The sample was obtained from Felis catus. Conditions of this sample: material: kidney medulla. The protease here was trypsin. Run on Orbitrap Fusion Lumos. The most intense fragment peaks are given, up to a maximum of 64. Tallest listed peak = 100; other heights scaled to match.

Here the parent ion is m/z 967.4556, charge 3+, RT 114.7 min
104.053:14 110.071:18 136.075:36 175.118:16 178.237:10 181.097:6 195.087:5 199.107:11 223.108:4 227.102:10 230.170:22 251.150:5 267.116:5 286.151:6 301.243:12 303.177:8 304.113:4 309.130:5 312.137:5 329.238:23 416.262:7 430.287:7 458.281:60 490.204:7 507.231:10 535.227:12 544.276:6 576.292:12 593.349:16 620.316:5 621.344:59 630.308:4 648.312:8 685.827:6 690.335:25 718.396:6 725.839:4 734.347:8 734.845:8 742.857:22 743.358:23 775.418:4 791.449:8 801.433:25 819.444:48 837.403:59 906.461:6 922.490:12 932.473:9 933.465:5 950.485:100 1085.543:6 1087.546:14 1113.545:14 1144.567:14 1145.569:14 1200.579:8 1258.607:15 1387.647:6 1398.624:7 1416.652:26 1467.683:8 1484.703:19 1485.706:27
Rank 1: (+229.16)-VEYPTMYSTDPENGHLFNC(+57.02)IQR
Estimated probability: 99%
PTMs: a TMT 6/10/11-plex tag on the N-terminus and carbamidomethylation on C19 | Elemental formula: C124[13C]4H191N32[15N]O40S2 | Share of listed intensity explained: 92% | Backbone bonds with an ion: 19 of 21 | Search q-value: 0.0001
Fragment matches:
- 104.053: imm. M
- 110.071: imm. H
- 136.075: imm. Y
- 175.118: y1
- 181.097: internal PT-H2O
- 195.087: internal GH
- 199.107: internal PT
- 227.102: internal PE
- 230.170: tag ion
- 251.150: internal HL
- 286.151: y2-NH3
- 301.243: a1
- 303.177: y2
- 304.113: internal STD
- 309.130: internal NGH
- 329.238: b1
- 416.262: y3
- 430.287: a2
- 458.281: b2
- 535.227: internal PENGH
- 544.276: y8^2
- 576.292: y4
- 593.349: a3
- 621.344: b3
- 648.312: internal PENGHL
- 690.335: y5
- 718.396: b4
- 734.347: y12-NH3^2
- 734.845: y12-NH3^2 M+1
- 742.857: y12^2
- 743.358: y12^2 M+1
- 791.449: a5
- 801.433: b5-H2O
- 819.444: b5
- 837.403: y6
- 922.490: a6
- 932.473: b6-H2O
- 933.465: y7-NH3
- 950.485: b6
- 1087.546: y8
- 1113.545: b7
- 1144.567: y9
- 1145.569: y9 M+1
- 1200.579: b8
- 1258.607: y10
- 1387.647: y11
- 1416.652: b10
- 1467.683: y12-NH3
- 1484.703: y12
- 1485.706: y12 M+1